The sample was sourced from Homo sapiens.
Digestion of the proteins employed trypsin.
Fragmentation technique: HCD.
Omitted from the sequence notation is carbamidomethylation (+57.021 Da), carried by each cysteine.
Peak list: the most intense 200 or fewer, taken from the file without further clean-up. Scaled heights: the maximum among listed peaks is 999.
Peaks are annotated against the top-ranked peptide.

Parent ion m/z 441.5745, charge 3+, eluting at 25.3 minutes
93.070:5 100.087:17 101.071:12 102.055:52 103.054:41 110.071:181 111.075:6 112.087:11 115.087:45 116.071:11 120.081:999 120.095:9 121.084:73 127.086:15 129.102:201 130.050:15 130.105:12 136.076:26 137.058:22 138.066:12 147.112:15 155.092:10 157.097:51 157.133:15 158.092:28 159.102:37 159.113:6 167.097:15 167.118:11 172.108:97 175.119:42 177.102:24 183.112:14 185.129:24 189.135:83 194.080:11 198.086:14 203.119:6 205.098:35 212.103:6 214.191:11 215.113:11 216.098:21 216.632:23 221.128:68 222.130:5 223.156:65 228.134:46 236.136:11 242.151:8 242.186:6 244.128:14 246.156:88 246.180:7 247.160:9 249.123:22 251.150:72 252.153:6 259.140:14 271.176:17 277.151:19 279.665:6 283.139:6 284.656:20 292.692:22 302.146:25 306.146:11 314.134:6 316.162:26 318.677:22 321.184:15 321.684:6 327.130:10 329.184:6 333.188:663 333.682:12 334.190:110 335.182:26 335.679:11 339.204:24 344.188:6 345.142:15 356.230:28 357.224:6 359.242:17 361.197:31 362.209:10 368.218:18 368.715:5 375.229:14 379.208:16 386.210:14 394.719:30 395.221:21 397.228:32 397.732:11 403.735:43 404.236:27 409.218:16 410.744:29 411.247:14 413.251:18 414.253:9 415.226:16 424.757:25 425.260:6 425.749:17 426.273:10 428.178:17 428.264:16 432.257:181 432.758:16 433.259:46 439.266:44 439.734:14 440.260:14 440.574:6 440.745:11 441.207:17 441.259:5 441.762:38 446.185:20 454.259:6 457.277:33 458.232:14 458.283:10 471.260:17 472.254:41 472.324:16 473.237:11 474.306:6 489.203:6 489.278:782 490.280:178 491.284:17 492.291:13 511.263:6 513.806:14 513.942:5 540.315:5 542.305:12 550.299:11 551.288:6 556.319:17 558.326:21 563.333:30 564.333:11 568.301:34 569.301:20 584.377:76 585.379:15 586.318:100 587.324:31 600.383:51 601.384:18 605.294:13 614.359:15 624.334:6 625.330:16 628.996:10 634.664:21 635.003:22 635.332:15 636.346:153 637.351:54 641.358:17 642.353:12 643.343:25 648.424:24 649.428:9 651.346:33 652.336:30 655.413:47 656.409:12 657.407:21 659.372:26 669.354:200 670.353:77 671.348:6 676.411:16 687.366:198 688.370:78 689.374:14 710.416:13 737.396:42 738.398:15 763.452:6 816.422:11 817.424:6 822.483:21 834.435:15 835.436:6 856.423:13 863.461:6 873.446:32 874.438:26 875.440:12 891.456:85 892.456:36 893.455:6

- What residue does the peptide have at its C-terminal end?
  R = arginine.

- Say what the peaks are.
  y(1)+ +R[Methyl] = 189.135 | y(2)+ +G = 246.156 | y(3)+ +S = 333.188 | y(3)++ = 167.097 | y(4)+ +V = 432.257 | y(4)++ = 216.632 | y(5)+ +G = 489.278 | y(6)+ +F = 636.346 | y(6)++ = 318.677 | y(7)+ +T = 737.396 | b(2)+ +KL = 242.186 | b(3)+ +N = 356.230 | b(4)+ +T = 457.277 | b(5)+ +E = 586.318 | b(6)+ +T = 687.366 | b(6)++ = 344.188 | b(7)+ +F = 834.435 | b(8)+ +G = 891.456 | y(1)-NH3+ = 172.108 | y(3)-NH3+ = 316.162 | y(3)-H2O++ = 158.092 | y(4)-NH3+ = 415.226 | y(5)-NH3+ = 472.254 | y(5)-H2O++ = 236.136 | b(3)-NH3+ = 339.204 | b(4)-H2O+ = 439.266 | b(5)-H2O++ = 284.656 | b(6)-H2O+ = 669.354 | b(6)-H2O++ = 335.182 | b(7)-H2O+ = 816.422 | b(8)-H2O+ = 873.446 | b(8)-NH3+ = 874.438 | a(2)+ = 214.191 | a(5)+ = 558.326 | a(6)+ = 659.372 | a(8)+ = 863.461 | internal GV-CO = 129.102 | internal GV = 157.097 | internal FG-CO = 177.102 | internal NT-H2O = 198.086 | internal FG = 205.098 | internal NT = 216.098 | internal TF-CO = 221.128 | internal LN = 228.134 | internal GVS = 244.128 | internal TF = 249.123 | internal TFG = 306.146 | internal NTE-H2O = 327.130 | internal LNT = 329.184 | internal NTE = 345.142 | internal NTET = 446.185 | Imm-E = 102.055 | Imm-F = 120.081 | Imm-F iso1 = 121.084 | internal GV-CO iso1 = 130.105 | internal TF-CO iso1 = 222.130 | y(2)+ iso1 = 247.160 | y(3)+ iso1 = 334.190 | y(4)+ iso1 = 433.259 | b(4)+ iso1 = 458.283 | y(5)+ iso1 = 490.280 | y(5)+ iso2 = 491.284 | b(5)+ iso1 = 587.324 | y(6)+ iso1 = 637.351 | b(6)-H2O+ iso1 = 670.353 | b(6)+ iso1 = 688.370 | b(6)+ iso2 = 689.374 | y(7)+ iso1 = 738.398 | b(7)-H2O+ iso1 = 817.424 | b(7)+ iso1 = 835.436 | b(8)-NH3+ iso1 = 875.440 | b(8)+ iso1 = 892.456 | b(8)+ iso2 = 893.455

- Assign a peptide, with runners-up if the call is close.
  KLNTETFGVSGR[Methyl]
Est. probability: 99%
Next best: none found

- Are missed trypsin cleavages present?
  1 (after K1).